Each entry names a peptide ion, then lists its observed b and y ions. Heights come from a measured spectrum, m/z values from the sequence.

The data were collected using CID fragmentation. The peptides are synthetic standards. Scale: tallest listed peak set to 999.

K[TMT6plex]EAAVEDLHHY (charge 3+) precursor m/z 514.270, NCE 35
(182.08; 258) <y1>;
(228.60; 580) <y3²⁺>;
(279.68; 129) <b3²⁺>;
(285.15; 129) <y4²⁺>;
(315.19; 129) <b4²⁺>;
(319.14; 290) <y2>;
(342.66; 97) <y5²⁺>;
(364.73; 193) <b5²⁺>;
(407.18; 322) <y6²⁺>;
(429.25; 516) <b6²⁺>;
(456.20; 612) <y3>;
(486.76; 419) <b7²⁺>;
(487.31; 999) <b2>;
(492.23; 935) <y8²⁺>;
(527.75; 97) <y9²⁺>;
(543.31; 129) <b8²⁺>;
(558.34; 580) <b3>;
(569.28; 193) <y4>;
(592.27; 64) <y10²⁺>;
(611.84; 226) <b9²⁺>;
(629.38; 967) <b4>;
(680.36; 548) <b10²⁺>;
(684.31; 451) <y5>;
(728.45; 161) <b5>;
(813.35; 677) <y6>;
(857.49; 32) <b6>;
(912.42; 161) <y7>;
(972.52; 32) <b7>;
(983.46; 32) <y8>

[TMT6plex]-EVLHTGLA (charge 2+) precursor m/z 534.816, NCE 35
(203.14; 30) <y2>;
(354.72; 160) <b4²⁺>;
(355.71; 80) <y7²⁺>;
(359.21; 20) <b1>;
(361.21; 90) <y4>;
(405.24; 480) <b5²⁺>;
(433.75; 679) <b6²⁺>;
(458.28; 40) <b2>;
(490.29; 999) <b7²⁺>;
(498.27; 60) <y5>;
(571.37; 180) <b3>;
(611.35; 10) <y6>;
(708.42; 380) <b4>;
(710.42; 30) <y7>;
(809.47; 20) <b5>

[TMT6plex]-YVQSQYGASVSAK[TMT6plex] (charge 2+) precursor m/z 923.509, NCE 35
(376.28; 200) <y1>;
(393.23; 749) <b1>;
(492.30; 789) <b2>;
(534.34; 669) <y3>;
(620.36; 609) <b3>;
(633.41; 290) <y4>;
(720.45; 889) <y5>;
(791.48; 300) <y6>;
(835.45; 480) <b5>;
(848.50; 999) <y7>;
(998.51; 869) <b6>;
(1011.57; 909) <y8>;
(1055.54; 569) <b7>;
(1126.57; 360) <b8>;
(1213.61; 450) <b9>;
(1226.66; 380) <y10>;
(1312.67; 210) <b10>;
(1354.72; 280) <y11>;
(1453.78; 609) <y12>;
(1470.74; 230) <b12>

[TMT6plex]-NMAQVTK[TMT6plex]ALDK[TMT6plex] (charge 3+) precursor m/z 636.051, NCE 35
(344.21; 90) <b1>;
(376.28; 460) <y1>;
(475.25; 80) <b2>;
(491.30; 100) <y2>;
(516.84; 70) <y5²⁺>;
(546.29; 80) <b3>;
(567.37; 90) <y6²⁺>;
(604.39; 110) <y3>;
(616.37; 310) <b7²⁺>;
(651.88; 170) <b8²⁺>;
(674.35; 120) <b4>;
(675.42; 180) <y4>;
(680.93; 90) <y8²⁺>;
(708.43; 150) <b9²⁺>;
(716.45; 220) <y9²⁺>;
(765.94; 999) <b10²⁺>;
(773.42; 100) <b5>;
(781.97; 160) <y10²⁺>;
(874.47; 899) <b6>;
(1032.68; 20) <y5>;
(1133.73; 20) <y6>;
(1302.76; 10) <b8>

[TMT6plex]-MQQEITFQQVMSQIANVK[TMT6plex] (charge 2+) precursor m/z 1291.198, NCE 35
(376.28; 190) <y1>;
(475.34; 170) <y2>;
(489.27; 170) <b2>;
(589.39; 420) <y3>;
(617.33; 200) <b3>;
(660.42; 519) <y4>;
(746.37; 999) <b4>;
(773.51; 260) <y5>;
(859.45; 859) <b5>;
(901.57; 170) <y6>;
(918.52; 20) <y14²⁺>;
(960.50; 539) <b6>;
(988.60; 500) <y7>;
(1107.57; 529) <b7>;
(1119.64; 709) <y8>;
(1218.71; 430) <y9>;
(1235.63; 579) <b8>;
(1346.77; 430) <y10>;
(1363.69; 500) <b9>;
(1462.76; 619) <b10>;
(1474.82; 410) <y11>;
(1593.80; 400) <b11>;
(1621.89; 300) <y12>;
(1680.83; 120) <b12>;
(1722.94; 629) <y13>;
(1808.89; 180) <b13>;
(1836.03; 180) <y14>;
(1921.97; 290) <b14>;
(1965.07; 110) <y15>;
(1993.01; 220) <b15>

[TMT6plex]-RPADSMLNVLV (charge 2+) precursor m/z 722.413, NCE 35
(231.17; 20) <y2>;
(386.27; 30) <b1>;
(444.28; 10) <y4>;
(500.78; 50) <b7²⁺>;
(554.36; 10) <b3>;
(557.80; 739) <b8²⁺>;
(607.33; 999) <b9²⁺>;
(663.87; 869) <b10²⁺>;
(669.39; 140) <b4>;
(688.41; 10) <y6>;
(887.46; 20) <b6>;
(1000.54; 40) <b7>;
(1058.56; 10) <y10>;
(1114.59; 50) <b8>;
(1213.66; 70) <b9>